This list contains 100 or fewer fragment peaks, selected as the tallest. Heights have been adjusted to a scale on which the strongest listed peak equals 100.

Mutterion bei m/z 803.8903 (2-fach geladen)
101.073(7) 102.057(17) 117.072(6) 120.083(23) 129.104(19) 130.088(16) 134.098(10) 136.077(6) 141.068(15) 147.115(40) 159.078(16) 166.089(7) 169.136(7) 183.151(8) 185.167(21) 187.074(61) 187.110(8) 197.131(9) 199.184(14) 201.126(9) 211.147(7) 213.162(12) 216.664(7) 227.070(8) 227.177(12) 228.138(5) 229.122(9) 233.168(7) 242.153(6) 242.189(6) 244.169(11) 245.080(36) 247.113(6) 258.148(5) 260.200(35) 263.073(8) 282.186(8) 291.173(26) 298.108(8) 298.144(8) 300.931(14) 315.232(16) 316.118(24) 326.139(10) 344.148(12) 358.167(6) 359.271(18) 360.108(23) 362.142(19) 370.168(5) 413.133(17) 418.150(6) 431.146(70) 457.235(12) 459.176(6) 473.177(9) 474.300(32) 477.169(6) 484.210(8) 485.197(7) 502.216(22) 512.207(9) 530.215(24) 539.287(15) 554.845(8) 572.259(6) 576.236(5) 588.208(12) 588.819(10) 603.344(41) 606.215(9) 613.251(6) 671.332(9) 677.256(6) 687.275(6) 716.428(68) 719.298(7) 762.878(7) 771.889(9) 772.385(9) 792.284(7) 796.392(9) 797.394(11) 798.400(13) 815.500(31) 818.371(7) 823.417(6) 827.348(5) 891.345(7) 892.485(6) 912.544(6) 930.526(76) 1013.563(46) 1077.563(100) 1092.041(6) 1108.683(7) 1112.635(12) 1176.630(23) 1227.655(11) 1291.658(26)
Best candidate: ADEDVM[Oxidation]DVLEDVIK
Confidence in the match: 0.99
Elemental formula: C67H111N15O28S
Precursor mass error: +13.5 ppm
Explained intensity: 70%
Bonds covered: 12 of 13
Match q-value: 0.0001
Annotation: 147.115 = y(1); 260.200 = y(2); 359.271 = y(3); 474.300 = y(4); 603.344 = y(5); 716.428 = y(6); 815.500 = y(7); 930.526 = y(8); 1077.563 = y(9); 539.287 = y(9)++; 1176.630 = y(10); 588.819 = y(10)++; 1291.658 = y(11); 187.074 = b(2); 316.118 = b(3); 431.146 = b(4); 530.215 = b(5); 677.256 = b(6); 792.284 = b(7); 891.345 = b(8); 129.104 = y(1)-H2O; 130.088 = y(1)-NH3; 242.189 = y(2)-H2O; 1013.563 = y(9)-CH4SO; 1112.635 = y(10)-CH4SO; 1227.655 = y(11)-CH4SO; 298.108 = b(3)-H2O; 413.133 = b(4)-H2O; 512.207 = b(5)-H2O; 613.251 = b(6)-CH4SO; 827.348 = b(8)-CH4SO; 159.078 = a(2); 771.889 = prec-CH4SO++; 185.167 = int(VL-CO); 213.162 = int(VL); 227.070 = int(DE-H2O); 245.080 = int(DE); 247.113 = int(VM[Oxidation]); 263.073 = int(M[Oxidation]D); 326.139 = int(EDV-H2O); 344.148 = int(EDV); 358.167 = int(LED); 360.108 = int(DED); 362.142 = int(DVM[Oxidation]); 457.235 = int(DVLE); 459.176 = int(DEDV); 477.169 = int(DVM[Oxidation]D); 102.057 = imm(E); 772.385 = prec-CH4SO++ 13C

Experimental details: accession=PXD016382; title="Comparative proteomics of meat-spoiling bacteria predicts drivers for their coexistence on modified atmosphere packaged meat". Enzymatic digestion was performed using trypsin. MS instrument: Q Exactive HF-X | fragmentation: HCD.